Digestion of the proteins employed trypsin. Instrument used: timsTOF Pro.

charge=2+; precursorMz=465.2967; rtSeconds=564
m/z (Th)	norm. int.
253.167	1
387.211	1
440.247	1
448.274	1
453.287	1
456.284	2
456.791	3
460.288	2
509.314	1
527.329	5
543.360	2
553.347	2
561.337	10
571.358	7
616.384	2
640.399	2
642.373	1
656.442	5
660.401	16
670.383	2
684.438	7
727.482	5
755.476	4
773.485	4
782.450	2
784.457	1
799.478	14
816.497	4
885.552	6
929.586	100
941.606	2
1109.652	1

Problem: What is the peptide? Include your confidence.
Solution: IRVTTIAR (confident, 99%)

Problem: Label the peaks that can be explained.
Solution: 460.288 y4 | 561.337 y5 +T | 660.401 y6 +V | 816.497 y7 +R | 571.358 b5 | 684.438 b6 +I | 755.476 b7 +A | 799.478 y7-NH3 | 253.167 b2-NH3 | 453.287 b4-NH3 | 553.347 b5-H2O | 543.360 a5 | 656.442 a6 | 727.482 a7 | 456.284 p-H2O^2+ | 456.791 p-NH3^2+ | 929.586 p

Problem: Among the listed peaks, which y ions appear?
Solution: y4, y5, y6 and y7.

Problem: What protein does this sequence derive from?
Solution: Protein transport protein Sec23A (Sec23a, Q01405), residues 494 to 501 (other genes whose proteins hold it: 1).

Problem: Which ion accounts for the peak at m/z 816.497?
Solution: Peak at m/z 816.497, assigned y7: the last 7 residues (RVTTIAR), charge 1+.